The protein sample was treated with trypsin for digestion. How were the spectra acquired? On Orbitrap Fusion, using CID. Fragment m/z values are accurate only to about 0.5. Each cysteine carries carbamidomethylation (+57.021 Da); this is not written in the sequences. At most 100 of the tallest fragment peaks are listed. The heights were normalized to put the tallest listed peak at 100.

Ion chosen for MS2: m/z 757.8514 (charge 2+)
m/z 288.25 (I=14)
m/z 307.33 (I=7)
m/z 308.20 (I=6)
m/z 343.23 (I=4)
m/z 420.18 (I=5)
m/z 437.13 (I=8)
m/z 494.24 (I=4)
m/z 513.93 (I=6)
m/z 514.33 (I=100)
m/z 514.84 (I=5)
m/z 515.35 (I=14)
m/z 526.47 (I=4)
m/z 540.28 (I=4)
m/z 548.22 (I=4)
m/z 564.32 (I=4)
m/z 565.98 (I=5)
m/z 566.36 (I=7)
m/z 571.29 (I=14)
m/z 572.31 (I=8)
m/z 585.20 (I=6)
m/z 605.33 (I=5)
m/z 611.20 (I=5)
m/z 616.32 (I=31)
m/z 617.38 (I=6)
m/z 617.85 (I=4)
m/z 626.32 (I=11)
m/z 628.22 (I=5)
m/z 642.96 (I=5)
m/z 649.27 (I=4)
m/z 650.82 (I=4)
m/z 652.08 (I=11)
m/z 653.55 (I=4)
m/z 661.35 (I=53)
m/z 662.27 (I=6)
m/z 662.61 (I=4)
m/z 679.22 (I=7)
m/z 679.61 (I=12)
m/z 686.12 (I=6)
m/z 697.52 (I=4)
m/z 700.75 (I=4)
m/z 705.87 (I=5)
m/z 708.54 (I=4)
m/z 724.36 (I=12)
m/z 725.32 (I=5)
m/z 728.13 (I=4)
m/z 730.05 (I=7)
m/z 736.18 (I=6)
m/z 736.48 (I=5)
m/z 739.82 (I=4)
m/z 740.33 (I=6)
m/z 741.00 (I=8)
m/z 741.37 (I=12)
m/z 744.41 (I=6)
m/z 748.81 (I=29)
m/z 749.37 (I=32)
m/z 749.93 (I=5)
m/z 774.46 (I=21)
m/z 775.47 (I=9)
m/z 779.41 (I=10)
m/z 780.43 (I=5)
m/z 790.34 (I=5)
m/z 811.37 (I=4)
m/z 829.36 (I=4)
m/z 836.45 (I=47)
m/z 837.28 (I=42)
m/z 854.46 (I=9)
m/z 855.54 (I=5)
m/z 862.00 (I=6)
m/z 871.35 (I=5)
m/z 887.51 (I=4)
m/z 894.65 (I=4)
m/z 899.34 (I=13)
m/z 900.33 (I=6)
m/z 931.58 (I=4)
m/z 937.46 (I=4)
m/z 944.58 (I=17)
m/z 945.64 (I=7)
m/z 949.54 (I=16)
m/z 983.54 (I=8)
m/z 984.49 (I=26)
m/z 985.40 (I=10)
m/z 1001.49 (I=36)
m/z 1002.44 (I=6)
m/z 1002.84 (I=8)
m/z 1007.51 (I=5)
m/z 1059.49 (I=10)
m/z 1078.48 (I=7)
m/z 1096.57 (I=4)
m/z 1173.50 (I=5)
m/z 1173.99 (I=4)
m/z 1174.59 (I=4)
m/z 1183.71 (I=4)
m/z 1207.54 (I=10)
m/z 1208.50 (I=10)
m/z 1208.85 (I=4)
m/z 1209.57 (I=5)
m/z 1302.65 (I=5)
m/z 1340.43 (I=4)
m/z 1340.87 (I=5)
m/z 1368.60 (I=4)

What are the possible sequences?
FCEEIGYPVICK - 99%

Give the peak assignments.
b5-H2O at 661.35 | y7 at 836.45 | y5 at 616.32 | precursor-H2O++ at 748.81 | y8 at 949.54 | b7 at 899.34 | y10 at 1207.54 | y6 at 779.41 | b3 at 437.13 | b5 at 679.22 | y5 13C at 617.38 | b7 13C at 900.33 | a7 at 871.35 | y3 at 420.18 | y6 13C at 780.43 | b4-H2O at 548.22 | b11 at 1368.60

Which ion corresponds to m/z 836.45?
That's y7 at m/z 836.45, in other words the last 7 residues (GYPVICK), charge 1+.

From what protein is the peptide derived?
Pyruvate carboxylase (AB1Y20_000691, A0AB34K658), residues 192 to 203.

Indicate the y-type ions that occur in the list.
y3, y5, y6, y7, y8 and y10.